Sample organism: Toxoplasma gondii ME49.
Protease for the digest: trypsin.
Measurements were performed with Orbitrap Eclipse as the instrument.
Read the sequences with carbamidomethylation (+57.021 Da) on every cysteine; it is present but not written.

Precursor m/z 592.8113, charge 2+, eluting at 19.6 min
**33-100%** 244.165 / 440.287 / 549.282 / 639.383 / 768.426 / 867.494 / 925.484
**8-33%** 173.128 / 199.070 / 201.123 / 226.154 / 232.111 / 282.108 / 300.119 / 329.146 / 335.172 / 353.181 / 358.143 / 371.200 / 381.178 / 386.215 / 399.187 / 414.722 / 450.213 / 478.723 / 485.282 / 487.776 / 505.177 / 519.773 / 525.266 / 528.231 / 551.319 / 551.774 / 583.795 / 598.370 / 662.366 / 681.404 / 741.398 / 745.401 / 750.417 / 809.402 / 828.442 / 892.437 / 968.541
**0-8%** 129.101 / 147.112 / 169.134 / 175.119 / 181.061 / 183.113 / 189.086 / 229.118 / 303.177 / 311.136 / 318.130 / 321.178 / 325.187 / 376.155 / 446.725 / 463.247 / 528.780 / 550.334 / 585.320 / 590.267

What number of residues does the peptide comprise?
Number of residues: 11.

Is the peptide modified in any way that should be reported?
No.

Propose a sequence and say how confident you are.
{"ESTVEAQPVPK": 0.99}

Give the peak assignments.
129.101 is y1-H2O, 147.112 is y1, 173.128 is int(TV-CO), 183.113 is int(TV-H2O), 189.086 is a2, 199.070 is b2-H2O, 201.123 is int(TV), 226.154 is y2-H2O, 229.118 is int(VE), 244.165 is y2, 300.119 is b3-H2O, 311.136 is int(EAQ-H2O), 318.130 is b3, 325.187 is int(QPV), 329.146 is int(EAQ), 399.187 is b4-H2O, 440.287 is y4, 519.773 is y10-NH3++, 528.231 is b5-H2O, 551.319 is y5-NH3, 639.383 is y6, 750.417 is y7-H2O, 768.426 is y7, 867.494 is y8, 968.541 is y9

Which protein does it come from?
Formation of crista junctions protein 1 (TGME49_213670, S8F910), residues 379 to 389.